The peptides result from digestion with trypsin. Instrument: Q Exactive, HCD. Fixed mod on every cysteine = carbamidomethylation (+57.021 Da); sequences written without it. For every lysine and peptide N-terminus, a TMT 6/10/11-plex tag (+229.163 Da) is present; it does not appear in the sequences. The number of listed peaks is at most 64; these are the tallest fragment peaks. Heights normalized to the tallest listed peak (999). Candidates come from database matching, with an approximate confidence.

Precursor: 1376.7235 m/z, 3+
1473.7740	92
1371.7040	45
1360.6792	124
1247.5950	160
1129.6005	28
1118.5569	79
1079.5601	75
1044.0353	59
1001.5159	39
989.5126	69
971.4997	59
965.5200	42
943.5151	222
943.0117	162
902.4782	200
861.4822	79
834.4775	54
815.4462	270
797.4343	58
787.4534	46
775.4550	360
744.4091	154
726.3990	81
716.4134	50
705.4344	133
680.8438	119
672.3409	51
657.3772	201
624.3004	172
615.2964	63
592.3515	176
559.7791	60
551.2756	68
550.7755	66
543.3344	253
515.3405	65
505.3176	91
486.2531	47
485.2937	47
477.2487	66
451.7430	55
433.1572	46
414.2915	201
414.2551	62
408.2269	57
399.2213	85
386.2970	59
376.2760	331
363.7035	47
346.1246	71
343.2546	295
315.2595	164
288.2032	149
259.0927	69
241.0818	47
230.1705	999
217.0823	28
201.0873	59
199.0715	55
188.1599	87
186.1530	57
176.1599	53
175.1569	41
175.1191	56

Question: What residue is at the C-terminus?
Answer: Residue: lysine (K).

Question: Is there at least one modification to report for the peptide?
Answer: None to report.

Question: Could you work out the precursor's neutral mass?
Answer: In daltons, 4127.149, from (m/z − 1.00728) × 3.

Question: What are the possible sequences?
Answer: LAENSASSEELLVAEVGISDYGDKLNMELSEK - very high, 99%

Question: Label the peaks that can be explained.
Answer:
199.07,int. SE-H2O
201.09,int. AE
217.08,int. SE
230.17,cleaved tag
241.08,int. EE-H2O
259.09,int. EE
315.26,a1
343.25,b1
346.12,int. SEE
376.28,y1
386.30,a2
399.22,int. VAEV
414.29,b2
433.16,int. SSEE
505.32,y2
515.34,a3
543.33,b3
592.35,y3
657.38,b4
705.43,y4
716.41,a5
726.40,b5-H2O
744.41,b5
775.46,y9(2+)
787.45,a6
797.43,b6-H2O
815.45,b6
834.48,y5
861.48,y11(2+)
902.48,b7
943.01,y12(2+)
943.52,y12(2+)+i
965.52,y6
971.50,b8-H2O
989.51,b8
1044.04,y14(2+)
1079.56,y7
1118.56,b9
1247.60,b10
1360.68,b11
1473.77,b12

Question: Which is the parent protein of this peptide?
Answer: Endoplasmic reticulum resident protein 29 (Erp29, P57759), residues 78 to 109.

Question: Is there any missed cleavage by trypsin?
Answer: 1: after K24.